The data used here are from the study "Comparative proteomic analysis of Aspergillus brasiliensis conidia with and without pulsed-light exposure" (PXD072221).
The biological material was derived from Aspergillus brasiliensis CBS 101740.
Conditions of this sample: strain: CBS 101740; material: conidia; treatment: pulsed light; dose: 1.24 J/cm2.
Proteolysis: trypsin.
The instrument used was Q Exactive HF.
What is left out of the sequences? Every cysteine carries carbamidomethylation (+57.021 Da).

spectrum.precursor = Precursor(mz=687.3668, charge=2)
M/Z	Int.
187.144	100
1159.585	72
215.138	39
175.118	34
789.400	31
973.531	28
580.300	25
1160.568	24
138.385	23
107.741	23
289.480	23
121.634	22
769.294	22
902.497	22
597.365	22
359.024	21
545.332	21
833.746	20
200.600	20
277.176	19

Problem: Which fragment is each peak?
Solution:
y1: 175.118
y4: 545.332
y6: 789.400
y7: 902.497
y8: 973.531
y10: 1159.585
y10++: 580.300
b2: 215.138
a2: 187.144

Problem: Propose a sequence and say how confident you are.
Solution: TIADALEDKEIR
Assignment confidence: 0.99

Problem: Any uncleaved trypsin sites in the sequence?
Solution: The enzyme failed to cut after K9, giving a count of 1.

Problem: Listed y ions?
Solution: y1, y4, y6, y7, y8 and y10.

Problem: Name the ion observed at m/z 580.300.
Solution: m/z: 580.300 | Ion: y10++ | Description: the last 10 residues (ADALEDKEIR), charge 2+

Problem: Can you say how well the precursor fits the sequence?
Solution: Compared with the calculated m/z (687.3672), the error amounts to -0.6 ppm.